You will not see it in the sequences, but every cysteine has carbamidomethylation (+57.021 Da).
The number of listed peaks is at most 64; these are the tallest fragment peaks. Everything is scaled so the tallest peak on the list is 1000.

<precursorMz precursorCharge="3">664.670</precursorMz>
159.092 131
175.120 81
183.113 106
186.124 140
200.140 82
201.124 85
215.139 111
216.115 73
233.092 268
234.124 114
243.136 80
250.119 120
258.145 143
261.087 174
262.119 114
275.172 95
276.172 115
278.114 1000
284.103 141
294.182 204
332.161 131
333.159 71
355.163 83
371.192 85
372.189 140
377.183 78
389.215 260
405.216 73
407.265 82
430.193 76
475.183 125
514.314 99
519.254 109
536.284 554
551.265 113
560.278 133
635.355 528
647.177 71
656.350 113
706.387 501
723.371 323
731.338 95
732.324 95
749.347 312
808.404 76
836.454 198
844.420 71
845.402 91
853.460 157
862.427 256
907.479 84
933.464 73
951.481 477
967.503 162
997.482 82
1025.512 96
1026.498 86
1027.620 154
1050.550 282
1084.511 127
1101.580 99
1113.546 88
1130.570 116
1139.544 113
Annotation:
| m/z | ion |
|---|---|
| 536.284 | y4 |
| 635.355 | y5 |
| 706.387 | y6 |
| 749.347 | b6 |
| 389.215 | y3 |
| 862.427 | b7 |
| 967.503 | y8 |
| 853.460 | y7 |
| 258.145 | y2-NH3 |
| 372.189 | y3-NH3 |
| 1130.570 | y9 |
| 276.172 | b2 |
| 1139.544 | b9 |
| 519.254 | y4-NH3 |
| 1025.512 | b8 |
| 275.172 | y2 |
| 731.338 | b6-H2O |
| 732.324 | b6-NH3 |
| 845.402 | b7-NH3 |
| 1113.546 | y9-NH3 |
| 405.216 | b3 |
| 844.420 | b7-H2O |
| 333.159 | int. NFA |
Match: FKETNEIYNFAVFNQK
Reliability: 99%
Also possible: n/a
Modifications: none
Elemental formula: C93H134N22O27
Calculated mass: 1990.9789 Da
Bond coverage: 11 of 15
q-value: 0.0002
Looks chimeric with: YNVDISNDLFK, 2+, precursor 664.33. Ions: b2 278.114, y2 294.182, b3 377.183, y3 407.265, y6 723.371, y7 836.454, y8 951.481, y9 1050.550

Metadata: Sample details: organism: Plasmodium falciparum; strain: NF54; extract: streptavidin pull-down of biotinylated proteins; method: nanoLC-MS/MS Orbitrap Exploris 480 DDA positive mode. Enzyme used for proteolysis: trypsin. Fragmented by HCD.